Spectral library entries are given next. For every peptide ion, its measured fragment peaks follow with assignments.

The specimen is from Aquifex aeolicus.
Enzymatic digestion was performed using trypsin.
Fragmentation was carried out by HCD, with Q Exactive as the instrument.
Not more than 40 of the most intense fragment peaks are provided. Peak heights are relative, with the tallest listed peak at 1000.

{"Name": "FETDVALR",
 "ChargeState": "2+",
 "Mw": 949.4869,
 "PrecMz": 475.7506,
 "mass": [175.1190, 185.0919, 185.1651, 186.0915, 217.0825, 231.1141, 249.1232, 258.1449, 259.1072, 271.1762, 276.1553, 277.1182, 280.1579, 288.2026, 316.1512, 342.2129, 359.2401, 375.2221, 381.1770, 387.1867, 390.2103, 413.2023, 457.7399, 458.3087, 462.2547, 466.7458, 498.2745, 559.3091, 573.3358, 618.3162, 630.3592, 656.3724, 657.3660, 662.3518, 672.3856, 674.3832, 767.4086, 785.4154, 803.4252, 864.4654],
 "RelativeIntensity": [144, 17, 23, 90, 25, 54, 675, 18, 21, 27, 20, 287, 33, 48, 27, 31, 160, 22, 18, 25, 32, 34, 18, 338, 28, 30, 23, 187, 193, 20, 30, 24, 22, 17, 26, 1000, 24, 142, 266, 30],
 "assignment": ["y1", "", "", "", "int(TD)", "", "a2", "", "b2-H2O", "y2-NH3", "", "b2", "", "y2", "int(TDV)", "y3-NH3", "y3", "", "", "int(TDVA)", "", "", "", "y4", "", "parent-H2O 2+", "", "", "y5", "", "", "y6-H2O", "", "", "", "y6", "", "y7-H2O", "y7", ""]}
Match confidence: very high

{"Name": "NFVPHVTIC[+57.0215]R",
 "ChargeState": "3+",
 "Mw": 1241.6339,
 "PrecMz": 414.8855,
 "mass": [159.0913, 166.0611, 170.0601, 173.1284, 175.0869, 175.1187, 200.0709, 200.1390, 201.1234, 212.1025, 223.1549, 234.1230, 235.1185, 237.1336, 251.1498, 270.6475, 272.1064, 299.1385, 321.1609, 332.2078, 334.1863, 344.9760, 350.2177, 356.6894, 393.2078, 403.2306, 418.2108, 441.7339, 448.2322, 472.2756, 540.2883, 549.2812, 603.3134, 629.4000, 641.3355, 648.3497, 712.3739, 785.4083, 825.4548, 882.4594],
 "RelativeIntensity": [303, 149, 406, 91, 128, 253, 112, 136, 83, 142, 145, 254, 476, 83, 189, 87, 80, 329, 113, 114, 102, 861, 107, 91, 682, 130, 200, 1000, 83, 92, 147, 609, 133, 99, 185, 676, 288, 158, 82, 94],
 "assignment": ["", "", "", "int(VT-CO)", "", "y1", "", "", "int(VT)", "", "", "a2", "int(PH)", "int(HV)", "", "", "", "", "", "", "int(VPH)", "", "", "", "y6 2+", "", "", "y7 2+", "y3", "", "", "y4", "", "", "", "y5", "", "y6", "", "y7"]}
Match confidence: very high

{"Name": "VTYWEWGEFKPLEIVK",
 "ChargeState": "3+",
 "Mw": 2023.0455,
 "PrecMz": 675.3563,
 "mass": [159.0918, 173.1285, 175.1195, 183.1127, 191.0812, 198.0876, 201.1236, 237.1228, 246.1811, 265.1183, 288.1342, 316.1307, 322.1543, 340.1881, 346.1761, 350.1501, 359.2653, 381.2144, 479.1936, 515.2728, 580.3400, 593.3576, 647.3496, 673.3782, 698.4449, 728.8990, 737.8998, 762.3774, 783.4742, 826.5384, 830.9418, 892.4594, 912.4730, 918.4656, 962.9927, 973.6111, 989.5075, 1159.6770, 1345.7477, 1474.7793],
 "RelativeIntensity": [721, 1000, 279, 400, 452, 195, 654, 380, 423, 214, 194, 393, 435, 180, 238, 501, 188, 229, 307, 251, 212, 190, 197, 742, 860, 322, 721, 211, 627, 200, 822, 238, 567, 214, 379, 333, 200, 628, 545, 269],
 "assignment": ["imm. W", "a2", "", "b2-H2O", "", "", "b2", "int(TY-CO)", "y2", "int(TY)", "int(WE-CO)", "int(WE)", "int(YW-CO)", "int(PLE)", "b3-H2O", "int(YW)", "y3", "", "int(YWE)", "", "y10 2+", "", "", "y11 2+", "y6", "y12-H2O 2+", "y12 2+", "", "", "y7", "y13 2+", "", "y14 2+", "", "y15 2+", "y8", "", "y10", "y11", "y12"]}
Match confidence: very high